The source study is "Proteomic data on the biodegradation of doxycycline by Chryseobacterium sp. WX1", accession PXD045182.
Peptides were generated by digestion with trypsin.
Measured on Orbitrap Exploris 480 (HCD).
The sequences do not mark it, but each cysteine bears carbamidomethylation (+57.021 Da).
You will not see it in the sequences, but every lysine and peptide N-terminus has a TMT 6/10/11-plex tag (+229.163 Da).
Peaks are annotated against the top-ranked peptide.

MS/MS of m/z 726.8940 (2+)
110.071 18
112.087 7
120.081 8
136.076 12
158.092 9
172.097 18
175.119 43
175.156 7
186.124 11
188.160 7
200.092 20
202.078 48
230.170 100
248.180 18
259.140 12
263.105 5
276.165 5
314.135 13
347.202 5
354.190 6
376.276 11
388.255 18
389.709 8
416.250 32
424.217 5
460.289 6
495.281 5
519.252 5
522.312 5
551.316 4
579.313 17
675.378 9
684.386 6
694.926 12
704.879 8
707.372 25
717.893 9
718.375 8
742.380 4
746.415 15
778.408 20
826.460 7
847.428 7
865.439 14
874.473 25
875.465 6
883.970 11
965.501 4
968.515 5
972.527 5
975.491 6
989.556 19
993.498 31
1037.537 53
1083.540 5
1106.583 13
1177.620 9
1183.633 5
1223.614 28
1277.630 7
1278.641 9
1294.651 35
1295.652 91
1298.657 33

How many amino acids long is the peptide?
10 residues in total.

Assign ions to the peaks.
175.119 y1, 276.165 y2, 347.202 y3, 460.289 y4, 675.378 y6, 746.415 y7, 874.473 y8, 1037.537 y9, 416.250 b1, 579.313 b2, 707.372 b3, 778.408 b4, 865.439 b5, 993.498 b6, 1106.583 b7, 1177.620 b8, 158.092 y1-NH3, 259.140 y2-NH3, 847.428 b5-H2O, 975.491 b6-H2O, 388.255 a1, 551.316 a2, 965.501 a6, 717.893 precursor-H2O^2, 718.375 precursor-NH3^2, 112.087 imm(R-NH3), 136.076 imm(Y), 230.170 cleaved tag

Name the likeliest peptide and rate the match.
- WYQASQLATR	99%

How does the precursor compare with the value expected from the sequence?
The calculated m/z comes out at 726.8935, for an error of +0.7 ppm.

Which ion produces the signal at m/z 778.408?
What appears at m/z 778.408 is b4, namely the first 4 residues (WYQA), charge 1+.

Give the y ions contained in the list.
y1, y2, y3, y4, y6, y7, y8 and y9.

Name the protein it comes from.
Probable ATP-binding protein YbiT (EG352_17465, A0AAD1DX06, Chryseobacterium indologenes), residues 240 to 249 (other genes whose proteins hold it: 4).